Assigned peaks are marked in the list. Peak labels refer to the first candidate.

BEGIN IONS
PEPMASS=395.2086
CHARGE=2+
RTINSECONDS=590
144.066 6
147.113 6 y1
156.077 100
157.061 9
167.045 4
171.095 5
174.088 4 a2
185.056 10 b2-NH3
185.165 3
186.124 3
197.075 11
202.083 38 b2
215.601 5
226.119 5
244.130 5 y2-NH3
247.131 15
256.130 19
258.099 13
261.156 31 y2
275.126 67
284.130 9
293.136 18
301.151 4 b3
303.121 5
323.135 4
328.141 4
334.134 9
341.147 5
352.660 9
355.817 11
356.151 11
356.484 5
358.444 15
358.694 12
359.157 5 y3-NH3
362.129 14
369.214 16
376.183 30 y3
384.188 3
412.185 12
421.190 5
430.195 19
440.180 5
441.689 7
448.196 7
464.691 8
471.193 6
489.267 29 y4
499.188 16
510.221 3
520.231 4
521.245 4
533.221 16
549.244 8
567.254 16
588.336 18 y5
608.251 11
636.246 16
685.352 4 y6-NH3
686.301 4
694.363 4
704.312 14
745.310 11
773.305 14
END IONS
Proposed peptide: SNVIDNK
Confidence: 99%
Next best: nothing close
Modifications: none | Theoretical neutral mass: 788.4028 Da | Precursor mass error: -0.2 ppm | Share of listed intensity explained: 23% | Bonds covered: 5 of 6 | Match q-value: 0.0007 | Protein: PMS1 protein homolog 1 (PMS1, P54277) | Residues whose order the peaks leave open: S1-N2

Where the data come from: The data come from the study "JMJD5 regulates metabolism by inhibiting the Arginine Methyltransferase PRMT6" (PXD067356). The study covers Homo sapiens and Mus musculus. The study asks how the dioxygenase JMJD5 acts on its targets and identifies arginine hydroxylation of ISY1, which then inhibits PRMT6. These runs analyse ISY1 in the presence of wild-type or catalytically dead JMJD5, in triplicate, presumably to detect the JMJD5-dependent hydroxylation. Conditions of this sample: genotype: JMJD5 wild type. Protease used: trypsin. Spectra were recorded on Orbitrap Fusion Lumos using HCD fragmentation.